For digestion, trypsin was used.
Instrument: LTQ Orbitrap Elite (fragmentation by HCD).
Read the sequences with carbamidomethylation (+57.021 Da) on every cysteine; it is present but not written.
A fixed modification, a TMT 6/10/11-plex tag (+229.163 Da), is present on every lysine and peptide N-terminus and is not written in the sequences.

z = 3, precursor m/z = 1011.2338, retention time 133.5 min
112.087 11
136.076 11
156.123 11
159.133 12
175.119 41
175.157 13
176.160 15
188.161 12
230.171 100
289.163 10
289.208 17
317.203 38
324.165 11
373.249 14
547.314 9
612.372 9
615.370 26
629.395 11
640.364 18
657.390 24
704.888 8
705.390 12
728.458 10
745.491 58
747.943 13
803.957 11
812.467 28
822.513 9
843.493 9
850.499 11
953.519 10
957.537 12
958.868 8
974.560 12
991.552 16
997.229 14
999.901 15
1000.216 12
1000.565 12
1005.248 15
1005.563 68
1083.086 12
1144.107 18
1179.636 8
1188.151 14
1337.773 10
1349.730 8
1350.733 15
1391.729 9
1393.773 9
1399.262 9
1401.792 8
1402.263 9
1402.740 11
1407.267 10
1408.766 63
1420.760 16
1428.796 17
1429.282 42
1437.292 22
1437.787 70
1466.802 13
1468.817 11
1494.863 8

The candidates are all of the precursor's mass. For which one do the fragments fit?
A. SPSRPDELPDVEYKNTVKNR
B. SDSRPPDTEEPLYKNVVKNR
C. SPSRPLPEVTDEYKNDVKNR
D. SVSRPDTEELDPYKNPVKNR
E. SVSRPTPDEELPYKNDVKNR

Answer C: SPSRPLPEVTDEYKNDVKNR. Matched b and y ions: 9 for A, 7 for B, 16 for C, 7 for D and 10 for E.

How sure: 99%
Peak assignments: immonium R-NH3 = 112.087, immonium Y = 136.076, y1 = 175.119, whole tag = 230.171, y2 = 289.163, a1 = 289.208, b1 = 317.203, y4²⁺ = 373.249, b8²⁺ = 547.314, y3-NH3 = 629.395, b4-NH3 = 640.364, b4 = 657.390, b11²⁺ = 704.888, b11²⁺ iso1 = 705.390, y4-NH3 = 728.458, y4 = 745.491, y8²⁺ = 747.943, y9-NH3²⁺ = 803.957, y9²⁺ = 812.467, y5-NH3 = 843.493, b6-NH3 = 850.499, y6-NH3 = 957.537, y6 = 974.560, precursor-NH3³⁺ = 1005.563, y14²⁺ = 1083.086, b16²⁺ = 1144.107, y16-NH3²⁺ = 1179.636, y16²⁺ = 1188.151, y19-NH3²⁺ = 1349.730, b11-NH3 = 1391.729, b11 = 1408.766, b19²⁺ = 1429.282